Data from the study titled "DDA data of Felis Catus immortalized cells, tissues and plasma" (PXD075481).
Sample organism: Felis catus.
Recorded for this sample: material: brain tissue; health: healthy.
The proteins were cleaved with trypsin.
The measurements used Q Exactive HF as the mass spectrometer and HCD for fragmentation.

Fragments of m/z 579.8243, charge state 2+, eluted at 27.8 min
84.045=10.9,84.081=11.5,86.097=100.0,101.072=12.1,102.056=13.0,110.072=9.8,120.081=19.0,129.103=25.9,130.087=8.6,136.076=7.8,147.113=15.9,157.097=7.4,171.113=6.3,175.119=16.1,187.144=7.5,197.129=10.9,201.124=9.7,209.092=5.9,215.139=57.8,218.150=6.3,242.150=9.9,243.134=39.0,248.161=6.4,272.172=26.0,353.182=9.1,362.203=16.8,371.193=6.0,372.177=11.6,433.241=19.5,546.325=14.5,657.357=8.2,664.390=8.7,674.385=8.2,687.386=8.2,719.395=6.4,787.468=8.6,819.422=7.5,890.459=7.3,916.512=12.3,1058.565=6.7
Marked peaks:
- y1, 147.113
- y2, 218.150
- y4, 362.203
- y5, 433.241
- y6, 546.325
- y7, 674.385
- y8, 787.468
- y9, 916.512
- b2, 243.134
- b3, 372.177
- y1-H2O, 129.103
- y1-NH3, 130.087
- y2-NH3, 201.124
- y7-NH3, 657.357
- a2, 215.139
- LQ internal, 242.150
- ELQ-H2O internal, 353.182
- ELQ internal, 371.193
- imm(E-H2O), 84.045
- imm(K-NH3), 84.081
- imm(L/I), 86.097
- imm(Q), 101.072
- imm(E), 102.056
Proposed peptide: LEELQLAGSAK (99%)
Mods: none
Theoretical neutral mass: 1157.6292 Da
Intensity explained: 72%
Bond coverage: 8 of 10
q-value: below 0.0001
Source protein: Myotubularin (MTM1, A0ABI7VRA0)
Residues: 626-636